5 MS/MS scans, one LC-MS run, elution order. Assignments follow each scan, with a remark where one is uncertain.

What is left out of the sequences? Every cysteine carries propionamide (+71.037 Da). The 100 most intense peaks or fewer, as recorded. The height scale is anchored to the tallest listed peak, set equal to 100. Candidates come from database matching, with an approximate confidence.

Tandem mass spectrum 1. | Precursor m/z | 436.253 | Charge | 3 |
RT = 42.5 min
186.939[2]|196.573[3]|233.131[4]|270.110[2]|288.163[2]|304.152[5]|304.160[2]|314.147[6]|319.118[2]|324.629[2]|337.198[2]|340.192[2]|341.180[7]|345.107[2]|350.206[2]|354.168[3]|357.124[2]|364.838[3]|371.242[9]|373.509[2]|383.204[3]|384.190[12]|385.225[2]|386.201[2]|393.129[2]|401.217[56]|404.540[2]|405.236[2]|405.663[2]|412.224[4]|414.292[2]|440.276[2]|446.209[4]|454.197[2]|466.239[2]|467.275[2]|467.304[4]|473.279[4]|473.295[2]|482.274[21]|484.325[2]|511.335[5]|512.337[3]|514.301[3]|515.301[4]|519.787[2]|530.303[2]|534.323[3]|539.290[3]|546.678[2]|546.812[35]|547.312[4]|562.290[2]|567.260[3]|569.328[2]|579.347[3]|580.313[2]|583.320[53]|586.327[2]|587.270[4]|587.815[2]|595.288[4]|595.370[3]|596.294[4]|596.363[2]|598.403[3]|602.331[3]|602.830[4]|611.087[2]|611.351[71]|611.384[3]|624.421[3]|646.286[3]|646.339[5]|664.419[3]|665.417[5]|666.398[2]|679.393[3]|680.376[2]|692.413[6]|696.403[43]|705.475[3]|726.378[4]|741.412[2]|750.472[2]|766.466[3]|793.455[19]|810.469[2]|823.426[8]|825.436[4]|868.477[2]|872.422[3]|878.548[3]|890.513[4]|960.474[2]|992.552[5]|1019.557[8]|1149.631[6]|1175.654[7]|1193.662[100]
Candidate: ITLRPDPLPER
Estimated probability: 0.99
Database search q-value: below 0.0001
Peak assignments: y10 at 1193.662 | y5 at 611.351 | y3 at 401.217 | b6 at 696.403 | y9++ at 546.812 | int. LRPD at 482.274 | b7 at 793.455 | y3-NH3 at 384.190 | int. TLR at 371.242 | y7 at 823.426 | y10-H2O at 1175.654 | b4-NH3 at 467.304 | y9++ iso1 at 547.312 | y7++ at 412.224 | y6 at 726.378 | y3-H2O at 383.204 | y4 at 514.301 | b6-NH3++ at 340.192 | b4 at 484.325 | y2 at 304.160 | int. RPDP at 466.239

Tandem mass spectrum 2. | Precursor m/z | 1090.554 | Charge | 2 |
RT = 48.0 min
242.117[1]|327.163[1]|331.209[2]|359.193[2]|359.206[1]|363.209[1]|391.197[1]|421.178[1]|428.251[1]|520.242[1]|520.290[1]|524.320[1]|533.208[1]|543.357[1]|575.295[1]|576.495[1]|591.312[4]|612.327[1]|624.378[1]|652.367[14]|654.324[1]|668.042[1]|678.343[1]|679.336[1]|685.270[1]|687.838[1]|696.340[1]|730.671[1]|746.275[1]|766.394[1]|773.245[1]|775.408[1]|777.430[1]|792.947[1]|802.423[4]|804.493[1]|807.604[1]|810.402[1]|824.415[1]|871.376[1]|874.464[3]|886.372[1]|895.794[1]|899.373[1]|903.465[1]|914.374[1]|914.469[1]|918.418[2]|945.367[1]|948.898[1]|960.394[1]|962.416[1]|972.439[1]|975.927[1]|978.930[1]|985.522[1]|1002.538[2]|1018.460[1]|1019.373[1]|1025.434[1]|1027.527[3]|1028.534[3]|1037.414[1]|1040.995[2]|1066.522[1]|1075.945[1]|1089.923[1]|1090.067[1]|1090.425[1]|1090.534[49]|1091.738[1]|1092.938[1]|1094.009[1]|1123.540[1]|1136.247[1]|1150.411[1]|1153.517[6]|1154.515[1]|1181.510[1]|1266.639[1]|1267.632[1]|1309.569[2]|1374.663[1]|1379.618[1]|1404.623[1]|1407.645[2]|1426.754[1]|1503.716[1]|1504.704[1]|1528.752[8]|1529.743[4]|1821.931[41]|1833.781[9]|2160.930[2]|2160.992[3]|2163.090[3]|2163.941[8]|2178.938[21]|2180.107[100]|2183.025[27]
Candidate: STAVPPVPGPGPGPGPGPGPGSTSR
Estimated probability: 0.60
Peak assignments: prec at 2180.107 | y21 at 1821.931 | b7 at 652.367 | y18 at 1528.752 | y18 iso1 at 1529.743 | b4 at 359.193 | b3-H2O at 242.117 | y16++ at 687.838 | y12 at 1066.522

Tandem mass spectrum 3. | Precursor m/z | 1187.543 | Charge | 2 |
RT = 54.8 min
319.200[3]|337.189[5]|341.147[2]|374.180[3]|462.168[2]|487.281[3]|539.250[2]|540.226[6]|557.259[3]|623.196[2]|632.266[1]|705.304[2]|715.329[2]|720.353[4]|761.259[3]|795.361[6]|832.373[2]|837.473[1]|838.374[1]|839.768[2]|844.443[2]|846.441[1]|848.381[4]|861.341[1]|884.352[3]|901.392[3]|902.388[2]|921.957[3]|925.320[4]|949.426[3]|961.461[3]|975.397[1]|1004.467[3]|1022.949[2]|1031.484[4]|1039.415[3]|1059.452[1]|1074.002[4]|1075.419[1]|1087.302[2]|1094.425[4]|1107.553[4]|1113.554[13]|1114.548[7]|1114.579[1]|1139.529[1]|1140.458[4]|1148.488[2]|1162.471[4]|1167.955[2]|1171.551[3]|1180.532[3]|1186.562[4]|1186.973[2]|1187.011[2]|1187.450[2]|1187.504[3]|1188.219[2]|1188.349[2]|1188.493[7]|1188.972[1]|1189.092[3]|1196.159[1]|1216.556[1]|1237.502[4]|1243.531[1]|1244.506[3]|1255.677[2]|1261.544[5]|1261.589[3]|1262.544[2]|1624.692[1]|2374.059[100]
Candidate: EGQELGTADCSVPGDPEGLETAK
Estimated probability: 0.90
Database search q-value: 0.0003
Peak assignments: y11 at 1113.554 | y11 iso1 at 1114.548 | b5-NH3 at 540.226 | b12 at 1261.544 | b11 at 1162.471 | b12-NH3 at 1244.506 | b5 at 557.259 | y3 at 319.200 | b9 at 901.392 | b12 iso1 at 1262.544 | y8 at 844.443 | b9 iso1 at 902.388 | b5-H2O at 539.250 | b7 at 715.329 | b12-H2O at 1243.531

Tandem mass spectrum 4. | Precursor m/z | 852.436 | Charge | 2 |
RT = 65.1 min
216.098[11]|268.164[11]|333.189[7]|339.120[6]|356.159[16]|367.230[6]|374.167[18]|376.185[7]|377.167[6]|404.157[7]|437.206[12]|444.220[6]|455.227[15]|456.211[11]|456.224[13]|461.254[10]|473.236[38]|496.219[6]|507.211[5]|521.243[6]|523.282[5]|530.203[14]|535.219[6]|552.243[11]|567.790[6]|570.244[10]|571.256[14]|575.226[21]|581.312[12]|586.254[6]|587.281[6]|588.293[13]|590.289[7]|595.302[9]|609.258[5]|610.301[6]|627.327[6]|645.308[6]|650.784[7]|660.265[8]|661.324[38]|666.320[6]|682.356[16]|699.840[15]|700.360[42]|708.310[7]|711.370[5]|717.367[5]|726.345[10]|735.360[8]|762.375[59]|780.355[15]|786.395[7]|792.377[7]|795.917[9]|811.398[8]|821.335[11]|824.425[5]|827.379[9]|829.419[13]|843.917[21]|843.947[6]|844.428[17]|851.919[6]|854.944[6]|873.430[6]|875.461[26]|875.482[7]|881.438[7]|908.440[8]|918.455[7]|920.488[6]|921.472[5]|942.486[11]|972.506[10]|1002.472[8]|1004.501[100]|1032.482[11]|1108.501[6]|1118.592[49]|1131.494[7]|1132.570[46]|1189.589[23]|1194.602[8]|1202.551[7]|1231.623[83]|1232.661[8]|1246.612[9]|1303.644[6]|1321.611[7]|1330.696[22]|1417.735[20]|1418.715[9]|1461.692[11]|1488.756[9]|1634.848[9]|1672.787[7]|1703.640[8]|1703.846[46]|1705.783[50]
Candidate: NTASVNLELTAEQWK
Estimated probability: 0.99
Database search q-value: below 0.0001
Peak assignments: y8 at 1004.501 | y10 at 1231.623 | y6 at 762.375 | prec at 1703.846 | b7 at 700.360 | y5 at 661.324 | b5 at 473.236 | y7 at 875.461 | y11 at 1330.696 | prec-NH3++ at 843.917 | y12 at 1417.735 | b4 at 374.167 | b4-H2O at 356.159 | b7-H2O at 682.356 | b5-H2O at 455.227 | b8 at 829.419 | b5-NH3 at 456.211 | b9 at 942.486 | b2 at 216.098 | y3 at 461.254 | b6-NH3 at 570.244 | y13 at 1488.756 | b8-H2O at 811.398 | y4 at 590.289 | y14-H2O++ at 786.395 | y2 at 333.189 | b6 at 587.281 | y3-NH3 at 444.220

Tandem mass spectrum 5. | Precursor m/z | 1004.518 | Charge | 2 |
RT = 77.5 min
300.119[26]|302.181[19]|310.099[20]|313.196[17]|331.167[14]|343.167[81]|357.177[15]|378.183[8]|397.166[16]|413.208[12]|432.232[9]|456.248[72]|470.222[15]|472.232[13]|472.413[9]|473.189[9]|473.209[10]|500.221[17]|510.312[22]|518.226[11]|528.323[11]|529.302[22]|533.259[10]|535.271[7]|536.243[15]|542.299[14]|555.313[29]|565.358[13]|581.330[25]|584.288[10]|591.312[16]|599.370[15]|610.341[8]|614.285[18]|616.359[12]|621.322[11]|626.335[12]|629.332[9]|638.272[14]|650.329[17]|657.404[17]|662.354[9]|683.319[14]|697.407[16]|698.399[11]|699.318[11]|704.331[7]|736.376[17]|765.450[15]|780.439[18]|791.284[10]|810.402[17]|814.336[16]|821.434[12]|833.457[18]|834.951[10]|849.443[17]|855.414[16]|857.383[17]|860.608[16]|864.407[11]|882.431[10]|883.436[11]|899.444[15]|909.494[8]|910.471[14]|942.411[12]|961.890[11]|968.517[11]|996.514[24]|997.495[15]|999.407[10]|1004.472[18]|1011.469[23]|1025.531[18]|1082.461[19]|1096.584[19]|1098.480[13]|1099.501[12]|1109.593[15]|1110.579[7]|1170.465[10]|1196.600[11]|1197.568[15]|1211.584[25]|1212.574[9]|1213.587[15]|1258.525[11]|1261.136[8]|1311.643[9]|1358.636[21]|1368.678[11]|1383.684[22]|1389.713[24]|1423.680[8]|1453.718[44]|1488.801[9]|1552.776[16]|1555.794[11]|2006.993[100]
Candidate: NDLLVAADSITNTM(ox)SSLVK
Estimated probability: 0.90
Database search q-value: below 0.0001
Peak assignments: b3 at 343.167 | b4 at 456.248 | y14 at 1453.718 | b5 at 555.313 | y9 at 996.514 | y14-CH4SO at 1389.713 | y15 at 1552.776 | int. VAAD at 357.177 | b9 at 899.444 | y10 at 1109.593 | y13-NH3++ at 683.319 | b9-NH3 iso1 at 883.436 | y11 at 1196.600 | b9-NH3 at 882.431 | y6-H2O at 662.354 | y12 at 1311.643

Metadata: The sample was taken from Homo sapiens. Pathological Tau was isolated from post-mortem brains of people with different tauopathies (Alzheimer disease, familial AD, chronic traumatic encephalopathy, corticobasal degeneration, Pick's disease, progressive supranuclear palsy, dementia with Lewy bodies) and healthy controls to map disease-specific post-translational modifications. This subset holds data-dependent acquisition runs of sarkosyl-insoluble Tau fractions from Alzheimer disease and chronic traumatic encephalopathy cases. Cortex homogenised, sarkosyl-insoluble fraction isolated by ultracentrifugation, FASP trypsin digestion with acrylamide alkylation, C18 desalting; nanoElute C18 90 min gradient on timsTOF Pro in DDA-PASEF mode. The sample: material: cerebral cortex; clinical group: chronic traumatic encephalopathy; extract: sarkosyl-insoluble fraction. The protease used was trypsin. Measured on timsTOF Pro.